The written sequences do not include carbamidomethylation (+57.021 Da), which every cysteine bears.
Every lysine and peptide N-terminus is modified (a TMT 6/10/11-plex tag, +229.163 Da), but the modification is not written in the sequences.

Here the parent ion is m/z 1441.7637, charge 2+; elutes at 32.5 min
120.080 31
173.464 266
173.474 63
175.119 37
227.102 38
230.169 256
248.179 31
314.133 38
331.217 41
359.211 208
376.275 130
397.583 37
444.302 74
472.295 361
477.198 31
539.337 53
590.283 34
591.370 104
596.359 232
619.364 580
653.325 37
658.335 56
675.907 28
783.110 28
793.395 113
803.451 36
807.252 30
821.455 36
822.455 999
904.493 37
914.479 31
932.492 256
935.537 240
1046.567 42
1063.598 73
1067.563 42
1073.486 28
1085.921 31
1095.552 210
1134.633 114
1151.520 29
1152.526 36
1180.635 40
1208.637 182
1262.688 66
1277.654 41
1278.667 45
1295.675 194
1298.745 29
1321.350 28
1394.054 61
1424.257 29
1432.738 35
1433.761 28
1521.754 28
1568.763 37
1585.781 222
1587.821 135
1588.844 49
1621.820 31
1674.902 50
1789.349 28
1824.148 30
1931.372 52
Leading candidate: ELFPSEYLSPEVQAQLPEGYK - high, 99%
Mods: only the fixed ones; Formula: C128[13C]8H206N26[15N]2O40; Share of listed intensity explained: 75%; Cleavages seen: 17 of 20; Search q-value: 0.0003; Protein: Glucosamine 6-phosphate N-acetyltransferase (CTHT_0011460, G0S0W3); Residues: 5-25
Interpreted peaks:
y1 376.275
y2 539.337
y3 596.359
y5 822.455
y6 935.537
y7 1063.598
y8 1134.633
y9 1262.688
y13 1674.902
b1 359.211
b2 472.295
b3 619.364
b5 803.451
b6 932.492
b7 1095.552
b8 1208.637
b9 1295.675
b11 1521.754
y7-NH3 1046.567
b6-H2O 914.479
b9-H2O 1277.654
a1 331.217
a2 444.302
a3 591.370
a6 904.493
a7 1067.563
a8 1180.635
internal-PE 227.102
internal-PSE 314.133
internal-PSEY 477.198
internal-PSEYL 590.283
internal-PEVQAQ 653.325
immonium F 120.080
whole tag 230.169
b9-H2O isotope 1278.667

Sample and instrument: Sample: Thermochaetoides thermophila. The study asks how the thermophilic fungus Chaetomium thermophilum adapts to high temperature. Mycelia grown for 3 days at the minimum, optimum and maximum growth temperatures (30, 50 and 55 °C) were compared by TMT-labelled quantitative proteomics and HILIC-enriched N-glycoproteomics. Conditions of this sample: strain: CGMCC 3.17990; material: mycelium; medium: CCM medium; time: 3 days growth; temperature: 30, 50 and 55 °C mixed in one TMT set; fraction: 17. For digestion, trypsin was used. Spectra were recorded on Q Exactive Plus using HCD fragmentation.